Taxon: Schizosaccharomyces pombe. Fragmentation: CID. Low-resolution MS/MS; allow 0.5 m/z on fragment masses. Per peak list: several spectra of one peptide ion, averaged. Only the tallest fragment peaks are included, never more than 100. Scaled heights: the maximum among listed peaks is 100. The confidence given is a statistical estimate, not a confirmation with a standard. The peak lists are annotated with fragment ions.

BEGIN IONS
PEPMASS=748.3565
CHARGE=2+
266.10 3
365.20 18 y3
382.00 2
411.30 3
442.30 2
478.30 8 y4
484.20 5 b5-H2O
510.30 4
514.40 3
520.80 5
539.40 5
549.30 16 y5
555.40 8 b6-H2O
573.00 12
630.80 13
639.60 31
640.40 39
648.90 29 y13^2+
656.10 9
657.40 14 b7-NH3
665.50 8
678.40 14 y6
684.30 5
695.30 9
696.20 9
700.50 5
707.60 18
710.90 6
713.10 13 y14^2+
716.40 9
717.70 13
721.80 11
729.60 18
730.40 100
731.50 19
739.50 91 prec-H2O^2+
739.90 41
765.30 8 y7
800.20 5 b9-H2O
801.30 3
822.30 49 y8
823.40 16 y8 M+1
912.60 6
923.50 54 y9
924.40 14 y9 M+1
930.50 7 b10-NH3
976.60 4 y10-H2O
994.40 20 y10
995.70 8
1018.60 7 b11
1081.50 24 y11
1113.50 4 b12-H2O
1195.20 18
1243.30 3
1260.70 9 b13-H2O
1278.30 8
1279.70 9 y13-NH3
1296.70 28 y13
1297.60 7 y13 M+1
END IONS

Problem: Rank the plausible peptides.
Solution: AQTNSATGSEALM(ox)AK (0.99)

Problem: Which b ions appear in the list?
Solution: b11.

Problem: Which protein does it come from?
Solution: t-SNARE affecting a late Golgi compartment protein 2 (tlg2, Q9P6P1), residues 124 to 138.